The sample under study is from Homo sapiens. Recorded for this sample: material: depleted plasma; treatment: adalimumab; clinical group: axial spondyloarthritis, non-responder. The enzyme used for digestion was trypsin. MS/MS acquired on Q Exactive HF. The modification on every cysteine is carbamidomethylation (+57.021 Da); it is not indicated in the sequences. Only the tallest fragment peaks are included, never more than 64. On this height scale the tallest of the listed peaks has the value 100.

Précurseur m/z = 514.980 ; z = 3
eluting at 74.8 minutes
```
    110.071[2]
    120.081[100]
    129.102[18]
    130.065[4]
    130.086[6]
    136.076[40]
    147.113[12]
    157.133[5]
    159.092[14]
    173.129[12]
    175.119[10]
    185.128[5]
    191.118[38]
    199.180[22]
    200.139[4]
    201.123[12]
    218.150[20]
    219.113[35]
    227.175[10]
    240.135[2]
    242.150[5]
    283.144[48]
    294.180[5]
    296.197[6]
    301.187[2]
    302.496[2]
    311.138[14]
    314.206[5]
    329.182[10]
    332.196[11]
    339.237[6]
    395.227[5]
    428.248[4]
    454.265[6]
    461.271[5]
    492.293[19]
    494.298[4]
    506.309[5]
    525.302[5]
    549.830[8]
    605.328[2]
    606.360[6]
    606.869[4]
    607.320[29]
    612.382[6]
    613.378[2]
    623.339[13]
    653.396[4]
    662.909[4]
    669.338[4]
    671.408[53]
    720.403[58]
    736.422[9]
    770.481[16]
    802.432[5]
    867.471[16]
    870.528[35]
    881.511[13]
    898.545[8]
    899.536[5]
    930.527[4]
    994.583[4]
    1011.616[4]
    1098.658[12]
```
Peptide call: FALLSLQVPLKDAK, very high, 99%
PTMs: none; Elemental formula: C73H123N17O19; Share of listed intensity explained: 56%; Cleavages seen: 10 of 13; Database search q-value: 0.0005; Measured neutral mass: 1541.918 Da; Order taken from the database: F1-A2, P9-L10, K11-D12
Explained peaks:
120.081 imm F
129.102 y1-18
130.086 y1-17
147.113 y1
157.133 AL-28 internal
185.128 AL internal
191.118 a2
199.180 LL-28 internal
200.139 y2-18
201.123 y2-17
218.150 y2
219.113 b2
227.175 LL internal
242.150 LQ internal
296.197 LLS-18 internal
314.206 LLS internal
329.182 SLQ internal
332.196 b3
339.237 PLK internal
428.248 SLQV internal
454.265 PLKD internal
461.271 y4
506.309 y9^2+
525.302 PLKDA internal
549.830 y10^2+
653.396 y6-18
662.909 y12^2+
671.408 y6
770.481 y7
881.511 y8-17
898.545 y8
994.583 y9-17
1011.616 y9
1098.658 y10